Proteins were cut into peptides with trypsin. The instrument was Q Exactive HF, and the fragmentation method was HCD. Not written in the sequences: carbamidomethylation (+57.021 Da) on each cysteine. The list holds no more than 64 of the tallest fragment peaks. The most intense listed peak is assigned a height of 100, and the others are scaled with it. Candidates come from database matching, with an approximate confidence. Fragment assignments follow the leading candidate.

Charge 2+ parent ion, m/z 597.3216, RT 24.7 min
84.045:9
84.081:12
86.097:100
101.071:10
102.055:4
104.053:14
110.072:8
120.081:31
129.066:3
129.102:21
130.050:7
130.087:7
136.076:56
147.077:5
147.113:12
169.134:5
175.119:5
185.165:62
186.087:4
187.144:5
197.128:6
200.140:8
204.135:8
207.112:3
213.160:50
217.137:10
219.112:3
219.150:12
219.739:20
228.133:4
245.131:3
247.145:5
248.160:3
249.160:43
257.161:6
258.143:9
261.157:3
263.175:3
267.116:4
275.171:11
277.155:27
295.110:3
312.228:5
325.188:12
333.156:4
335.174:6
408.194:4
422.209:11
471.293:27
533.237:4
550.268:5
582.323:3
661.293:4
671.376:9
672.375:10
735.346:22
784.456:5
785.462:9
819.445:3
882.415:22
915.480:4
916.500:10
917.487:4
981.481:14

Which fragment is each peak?
147.113 y1 +K; 204.135 y2 +G; 335.174 y3 +M; 422.209 y4 +S; 550.268 y5 +Q; 735.346 y7 +GQ; 882.415 y8 +F; 981.481 y9 +V; 213.160 b2 +LV; 312.228 b3 +V; 129.102 y1-H2O; 130.087 y1-NH3; 533.237 y5-NH3; 661.293 y6-NH3; 185.165 a2; 186.087 internal GQ; 219.150 internal VF-CO; 247.145 internal VF; 333.156 internal FGQ; 84.045 imm(Q-NH3); 84.081 imm(K-NH3); 86.097 imm(L/I); 101.071 imm(Q); 104.053 imm(M); 120.081 imm(F)

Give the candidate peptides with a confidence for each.
LVVFGQQSMGK
Confidence in the match: 99%

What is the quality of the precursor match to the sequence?
Calculated m/z: 597.3210; error: +1.0 ppm.